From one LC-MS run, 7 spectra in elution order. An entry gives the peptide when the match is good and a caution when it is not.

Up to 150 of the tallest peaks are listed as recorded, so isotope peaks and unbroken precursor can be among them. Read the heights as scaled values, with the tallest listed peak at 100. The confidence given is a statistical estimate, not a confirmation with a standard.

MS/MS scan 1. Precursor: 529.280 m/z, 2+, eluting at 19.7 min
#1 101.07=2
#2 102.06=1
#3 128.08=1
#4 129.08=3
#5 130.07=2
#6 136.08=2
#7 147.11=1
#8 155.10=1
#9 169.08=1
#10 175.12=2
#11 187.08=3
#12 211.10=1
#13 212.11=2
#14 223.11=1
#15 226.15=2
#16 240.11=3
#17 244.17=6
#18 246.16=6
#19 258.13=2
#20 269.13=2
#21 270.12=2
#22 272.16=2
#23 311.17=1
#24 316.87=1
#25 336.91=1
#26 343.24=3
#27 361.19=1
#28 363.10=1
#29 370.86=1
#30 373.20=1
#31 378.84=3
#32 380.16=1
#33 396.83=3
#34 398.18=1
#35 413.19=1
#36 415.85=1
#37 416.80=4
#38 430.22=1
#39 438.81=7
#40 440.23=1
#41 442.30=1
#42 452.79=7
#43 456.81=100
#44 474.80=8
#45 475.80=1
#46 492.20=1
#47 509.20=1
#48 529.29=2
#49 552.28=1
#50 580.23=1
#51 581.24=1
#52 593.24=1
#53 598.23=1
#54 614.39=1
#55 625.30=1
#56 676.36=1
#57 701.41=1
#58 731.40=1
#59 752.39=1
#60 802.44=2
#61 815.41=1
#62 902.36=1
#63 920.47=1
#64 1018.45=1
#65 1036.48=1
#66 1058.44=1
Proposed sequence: EGAGETAVVPK
Est. probability: 90%
Monoisotopic mass: 1056.5451 Da | Measured neutral mass: 1056.545 Da
Ions assigned: 147.11 = y1 | 244.17 = y2 | 343.24 = y3 | 442.30 = y4 | 614.39 = y6

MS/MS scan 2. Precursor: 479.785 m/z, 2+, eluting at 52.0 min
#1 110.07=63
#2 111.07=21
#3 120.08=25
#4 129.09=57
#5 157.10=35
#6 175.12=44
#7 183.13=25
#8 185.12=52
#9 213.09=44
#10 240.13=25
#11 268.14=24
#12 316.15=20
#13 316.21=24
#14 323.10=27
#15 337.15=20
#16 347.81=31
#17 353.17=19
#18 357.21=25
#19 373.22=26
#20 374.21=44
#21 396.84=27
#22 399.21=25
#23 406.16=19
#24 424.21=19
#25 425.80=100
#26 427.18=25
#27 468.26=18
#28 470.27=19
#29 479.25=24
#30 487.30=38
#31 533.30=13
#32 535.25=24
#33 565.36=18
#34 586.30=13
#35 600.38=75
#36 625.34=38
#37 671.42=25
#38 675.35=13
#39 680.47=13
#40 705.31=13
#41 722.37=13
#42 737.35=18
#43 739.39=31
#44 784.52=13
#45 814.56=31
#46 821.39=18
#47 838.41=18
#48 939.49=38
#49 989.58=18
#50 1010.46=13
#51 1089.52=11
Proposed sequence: SSLALLGAAR
Est. probability: 99%
Monoisotopic mass: 957.5607 Da | Measured neutral mass: 957.555 Da
Ions assigned: 175.12 = y1 | 374.21 = y4 | 487.30 = y5 | 600.38 = y6 | 671.42 = y7 | 470.27 = y5-NH3

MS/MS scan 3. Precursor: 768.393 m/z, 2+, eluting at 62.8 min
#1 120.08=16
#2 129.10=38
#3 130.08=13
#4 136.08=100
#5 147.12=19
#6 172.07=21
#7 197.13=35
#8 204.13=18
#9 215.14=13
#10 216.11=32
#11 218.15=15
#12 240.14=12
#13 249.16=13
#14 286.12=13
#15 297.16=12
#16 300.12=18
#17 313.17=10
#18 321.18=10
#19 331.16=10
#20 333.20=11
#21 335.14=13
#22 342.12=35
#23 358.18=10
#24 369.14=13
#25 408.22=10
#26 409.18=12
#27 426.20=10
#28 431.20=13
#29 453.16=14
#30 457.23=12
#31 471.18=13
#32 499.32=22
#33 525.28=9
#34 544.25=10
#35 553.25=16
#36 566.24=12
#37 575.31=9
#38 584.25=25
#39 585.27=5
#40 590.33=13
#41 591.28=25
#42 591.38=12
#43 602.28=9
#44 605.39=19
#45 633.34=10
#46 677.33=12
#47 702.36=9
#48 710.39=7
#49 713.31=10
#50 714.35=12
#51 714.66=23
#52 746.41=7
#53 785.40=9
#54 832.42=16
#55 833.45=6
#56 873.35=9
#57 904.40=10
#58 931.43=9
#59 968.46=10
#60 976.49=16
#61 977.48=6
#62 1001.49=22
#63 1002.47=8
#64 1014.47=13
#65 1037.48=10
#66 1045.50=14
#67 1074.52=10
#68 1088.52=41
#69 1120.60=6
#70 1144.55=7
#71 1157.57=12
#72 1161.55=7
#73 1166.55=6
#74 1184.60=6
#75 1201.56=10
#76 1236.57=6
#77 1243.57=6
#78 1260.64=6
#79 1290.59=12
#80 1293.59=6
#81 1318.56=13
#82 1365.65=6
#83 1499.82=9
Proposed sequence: LTYLPDEELEVSK
Est. probability: 90%
Monoisotopic mass: 1534.7767 Da | Measured neutral mass: 1534.771 Da
Ions assigned: 147.12 = y1 | 1045.50 = y9 | 215.14 = b2 | 832.42 = b7 | 1074.52 = b9 | 130.08 = y1-NH3 | 408.22 = y7-H2O^2 | 931.43 = y8-NH3 | 197.13 = b2-H2O | 136.08 = imm Y

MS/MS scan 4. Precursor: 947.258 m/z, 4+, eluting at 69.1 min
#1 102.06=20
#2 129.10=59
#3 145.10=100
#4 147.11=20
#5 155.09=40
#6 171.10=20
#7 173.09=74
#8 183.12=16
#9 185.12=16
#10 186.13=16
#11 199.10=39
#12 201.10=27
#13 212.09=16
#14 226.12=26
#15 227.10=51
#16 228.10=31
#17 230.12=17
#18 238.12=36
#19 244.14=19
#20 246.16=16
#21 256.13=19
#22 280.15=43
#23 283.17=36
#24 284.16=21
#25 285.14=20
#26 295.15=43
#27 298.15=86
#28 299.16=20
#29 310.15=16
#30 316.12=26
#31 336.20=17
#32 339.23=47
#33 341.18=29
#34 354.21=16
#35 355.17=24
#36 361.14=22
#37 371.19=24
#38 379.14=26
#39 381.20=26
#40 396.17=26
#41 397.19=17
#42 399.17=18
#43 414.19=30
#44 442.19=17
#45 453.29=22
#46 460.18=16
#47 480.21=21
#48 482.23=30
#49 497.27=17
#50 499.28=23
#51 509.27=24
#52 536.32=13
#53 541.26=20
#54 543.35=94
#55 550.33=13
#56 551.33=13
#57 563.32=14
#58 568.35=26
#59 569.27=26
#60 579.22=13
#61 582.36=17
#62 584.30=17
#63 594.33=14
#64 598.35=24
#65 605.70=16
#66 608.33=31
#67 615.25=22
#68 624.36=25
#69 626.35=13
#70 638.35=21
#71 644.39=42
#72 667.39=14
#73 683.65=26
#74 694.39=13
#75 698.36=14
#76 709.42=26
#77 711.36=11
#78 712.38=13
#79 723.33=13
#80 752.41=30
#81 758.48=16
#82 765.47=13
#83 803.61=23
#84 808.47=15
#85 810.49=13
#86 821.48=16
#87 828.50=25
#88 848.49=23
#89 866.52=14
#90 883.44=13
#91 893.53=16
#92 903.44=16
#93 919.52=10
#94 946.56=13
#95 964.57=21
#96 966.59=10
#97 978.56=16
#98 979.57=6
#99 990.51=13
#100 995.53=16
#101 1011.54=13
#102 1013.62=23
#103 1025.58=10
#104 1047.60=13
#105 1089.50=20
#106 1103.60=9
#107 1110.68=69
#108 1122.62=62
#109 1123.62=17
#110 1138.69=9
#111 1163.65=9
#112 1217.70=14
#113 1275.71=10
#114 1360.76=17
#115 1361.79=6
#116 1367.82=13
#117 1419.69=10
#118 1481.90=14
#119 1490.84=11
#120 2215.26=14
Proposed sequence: TAEDNTPEAPGASTPLKLEQPGTITGVPGKAITPVTVK
Est. probability: 60%
Measured neutral mass: 3785.003 Da
Ions assigned: 147.11 = y1 | 543.35 = y5 | 644.39 = y6 | 828.50 = y8 | 1013.62 = y10 | 1110.68 = y11 | 1367.82 = y14 | 173.09 = b2 | 129.10 = y1-H2O | 810.49 = y8-H2O | 145.10 = a2 | 102.06 = imm E

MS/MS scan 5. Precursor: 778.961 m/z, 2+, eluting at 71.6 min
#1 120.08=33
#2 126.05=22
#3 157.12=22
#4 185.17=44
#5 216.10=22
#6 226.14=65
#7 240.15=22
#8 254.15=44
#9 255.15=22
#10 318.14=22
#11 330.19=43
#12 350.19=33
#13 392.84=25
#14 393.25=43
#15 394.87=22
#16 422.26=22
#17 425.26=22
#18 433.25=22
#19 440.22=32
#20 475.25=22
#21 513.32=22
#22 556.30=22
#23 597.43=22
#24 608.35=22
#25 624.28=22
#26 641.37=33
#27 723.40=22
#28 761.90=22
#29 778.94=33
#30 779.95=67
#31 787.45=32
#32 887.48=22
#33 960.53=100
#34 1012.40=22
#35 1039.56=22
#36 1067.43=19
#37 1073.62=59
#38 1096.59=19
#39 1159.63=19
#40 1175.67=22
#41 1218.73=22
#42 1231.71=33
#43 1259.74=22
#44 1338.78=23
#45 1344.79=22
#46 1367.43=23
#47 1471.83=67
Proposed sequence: IVLGTLGYVQPAAVR
Est. probability: 90%
Monoisotopic mass: 1555.9086 Da | Measured neutral mass: 1555.907 Da
Ions assigned: 513.32 = y5 | 641.37 = y6 | 960.53 = y9 | 1073.62 = y10 | 1344.79 = y13

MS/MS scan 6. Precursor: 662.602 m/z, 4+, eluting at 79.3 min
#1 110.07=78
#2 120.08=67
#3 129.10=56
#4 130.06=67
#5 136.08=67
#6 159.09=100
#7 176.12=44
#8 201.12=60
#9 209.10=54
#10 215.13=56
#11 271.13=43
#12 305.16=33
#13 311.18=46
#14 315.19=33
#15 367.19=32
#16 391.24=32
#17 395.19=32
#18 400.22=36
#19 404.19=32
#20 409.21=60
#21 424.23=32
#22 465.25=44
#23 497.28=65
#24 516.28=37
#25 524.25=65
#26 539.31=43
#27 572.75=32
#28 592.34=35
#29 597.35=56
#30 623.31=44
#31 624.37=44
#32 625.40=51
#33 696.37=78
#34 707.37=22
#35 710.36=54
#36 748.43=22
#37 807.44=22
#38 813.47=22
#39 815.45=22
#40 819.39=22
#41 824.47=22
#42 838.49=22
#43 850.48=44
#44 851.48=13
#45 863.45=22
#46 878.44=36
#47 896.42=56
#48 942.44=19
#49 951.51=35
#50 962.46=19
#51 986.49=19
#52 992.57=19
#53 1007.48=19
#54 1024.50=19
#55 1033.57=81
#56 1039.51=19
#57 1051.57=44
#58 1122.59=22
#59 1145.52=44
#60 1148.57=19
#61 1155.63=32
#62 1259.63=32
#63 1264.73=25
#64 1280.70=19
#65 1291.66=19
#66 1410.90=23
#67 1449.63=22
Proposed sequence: ELLPLRDVDKPAYLQWSVDSFR
Est. probability: 90%
Monoisotopic mass: 2646.3806 Da | Measured neutral mass: 2646.379 Da
Ions assigned: 409.21 = y3 | 524.25 = y4 | 623.31 = y5 | 710.36 = y6 | 896.42 = y7 | 1024.50 = y8 | 1051.57 = b9 | 305.16 = y2-NH3 | 1033.57 = b9-H2O | 215.13 = a2

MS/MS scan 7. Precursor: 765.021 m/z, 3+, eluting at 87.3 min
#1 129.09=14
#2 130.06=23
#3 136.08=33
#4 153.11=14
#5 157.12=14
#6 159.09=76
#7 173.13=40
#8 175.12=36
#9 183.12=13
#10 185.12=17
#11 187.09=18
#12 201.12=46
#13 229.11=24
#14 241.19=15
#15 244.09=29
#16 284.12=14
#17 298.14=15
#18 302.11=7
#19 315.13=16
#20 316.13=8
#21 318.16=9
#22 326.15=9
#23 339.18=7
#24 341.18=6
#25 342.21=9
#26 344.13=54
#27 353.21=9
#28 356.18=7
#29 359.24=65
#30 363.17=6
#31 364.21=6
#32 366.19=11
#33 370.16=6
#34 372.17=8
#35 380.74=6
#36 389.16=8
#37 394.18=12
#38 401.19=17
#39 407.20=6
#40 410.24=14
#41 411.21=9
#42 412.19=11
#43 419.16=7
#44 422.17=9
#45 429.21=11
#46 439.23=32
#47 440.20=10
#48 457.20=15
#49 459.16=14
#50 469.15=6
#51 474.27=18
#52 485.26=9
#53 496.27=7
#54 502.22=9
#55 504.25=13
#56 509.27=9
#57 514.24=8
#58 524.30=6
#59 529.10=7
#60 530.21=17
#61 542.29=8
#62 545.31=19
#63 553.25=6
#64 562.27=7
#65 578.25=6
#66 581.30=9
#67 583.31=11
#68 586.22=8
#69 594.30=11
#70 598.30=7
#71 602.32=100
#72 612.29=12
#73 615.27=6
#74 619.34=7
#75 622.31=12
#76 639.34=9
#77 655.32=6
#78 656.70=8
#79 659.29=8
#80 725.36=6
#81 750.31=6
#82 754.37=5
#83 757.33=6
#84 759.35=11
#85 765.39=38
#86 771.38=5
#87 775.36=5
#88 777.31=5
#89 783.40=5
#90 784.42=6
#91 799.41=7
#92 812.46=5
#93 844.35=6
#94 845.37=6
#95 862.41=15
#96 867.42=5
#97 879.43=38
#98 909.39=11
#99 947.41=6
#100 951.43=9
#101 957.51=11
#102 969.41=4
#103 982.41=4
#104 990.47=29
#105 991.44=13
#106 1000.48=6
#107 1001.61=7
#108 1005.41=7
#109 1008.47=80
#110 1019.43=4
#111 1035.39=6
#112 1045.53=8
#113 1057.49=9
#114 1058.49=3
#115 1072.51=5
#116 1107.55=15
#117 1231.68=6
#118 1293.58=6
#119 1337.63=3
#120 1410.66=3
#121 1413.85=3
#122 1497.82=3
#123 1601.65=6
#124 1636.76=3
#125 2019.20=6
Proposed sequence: SLGNGIDPMDWVENYGADALR
Est. probability: 99%
Monoisotopic mass: 2292.0481 Da | Measured neutral mass: 2292.041 Da
Ions assigned: 175.12 = y1 | 359.24 = y3 | 474.27 = y4 | 545.31 = y5 | 602.32 = y6 | 879.43 = y8 | 1008.47 = y9 | 1107.55 = y10 | 1636.76 = y14 | 429.21 = b5 | 542.29 = b6 | 754.37 = b8 | 862.41 = y8-NH3 | 990.47 = y9-H2O | 991.44 = y9-NH3 | 867.42 = b9-H2O | 982.41 = b10-H2O | 173.13 = a2 | 759.35 = p-NH3^3 | 244.09 = int(GAD) | 344.13 = int(DPM) | 459.16 = int(DPMD) | 530.21 = int(PMDW) | 136.08 = imm Y | 159.09 = imm W

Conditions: Biological source: Corynebacterium glutamicum ATCC 13032. Experimental condition: strain: ATCC 13032; genotype: wild type; material: cells; medium: glucose minimal medium; time: late exponential phase; treatment: regular iron; dose: 36 µM iron. Proteolysis was carried out with trypsin. Tandem mass spectra were obtained on TripleTOF 6600.